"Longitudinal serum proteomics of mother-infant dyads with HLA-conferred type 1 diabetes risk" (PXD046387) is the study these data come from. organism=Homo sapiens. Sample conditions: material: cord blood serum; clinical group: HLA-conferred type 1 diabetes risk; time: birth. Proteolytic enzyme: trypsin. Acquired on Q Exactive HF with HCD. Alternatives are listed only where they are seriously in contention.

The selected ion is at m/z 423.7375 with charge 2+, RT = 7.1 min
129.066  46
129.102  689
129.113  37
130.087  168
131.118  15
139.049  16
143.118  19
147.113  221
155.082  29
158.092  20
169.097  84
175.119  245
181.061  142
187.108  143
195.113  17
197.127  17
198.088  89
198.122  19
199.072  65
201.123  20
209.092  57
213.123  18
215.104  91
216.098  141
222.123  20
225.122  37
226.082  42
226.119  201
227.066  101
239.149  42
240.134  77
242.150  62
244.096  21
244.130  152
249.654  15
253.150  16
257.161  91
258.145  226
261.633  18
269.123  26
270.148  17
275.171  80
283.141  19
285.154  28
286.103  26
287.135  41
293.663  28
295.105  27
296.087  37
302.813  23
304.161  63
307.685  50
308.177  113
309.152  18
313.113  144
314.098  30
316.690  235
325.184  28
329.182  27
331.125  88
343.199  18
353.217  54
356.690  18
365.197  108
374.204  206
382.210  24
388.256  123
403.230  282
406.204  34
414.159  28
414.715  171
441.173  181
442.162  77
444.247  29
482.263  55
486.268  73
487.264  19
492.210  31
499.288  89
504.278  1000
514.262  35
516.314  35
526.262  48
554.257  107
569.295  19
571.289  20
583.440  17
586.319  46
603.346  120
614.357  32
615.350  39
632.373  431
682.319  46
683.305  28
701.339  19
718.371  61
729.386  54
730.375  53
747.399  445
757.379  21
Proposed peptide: VDKTVER (prob. 99%)
Modifications: none
Monoisotopic mass: 845.4607 Da
Intensity explained: 45%
Neutral mass: 845.460 Da
Stretches of unproven order: none
Peak assignments:
- y1+, 175.119
- y2+, 304.161
- y3+, 403.230
- y4+, 504.278
- y5+, 632.373
- y5++, 316.690
- y6+, 747.399
- y6++, 374.204
- b2+, 215.104
- b3+, 343.199
- b4+, 444.247
- y1-NH3+, 158.092
- y2-NH3+, 287.135
- y4-H2O+, 486.268
- y4-NH3++, 244.130
- y5-H2O+, 614.357
- y5-NH3+, 615.350
- y5-H2O++, 307.685
- y5-NH3++, 308.177
- y6-H2O+, 729.386
- y6-NH3+, 730.375
- y6-H2O++, 365.197
- b3-H2O+, 325.184
- a2+, 187.108
- internal TV, 201.123
- imm R, 129.113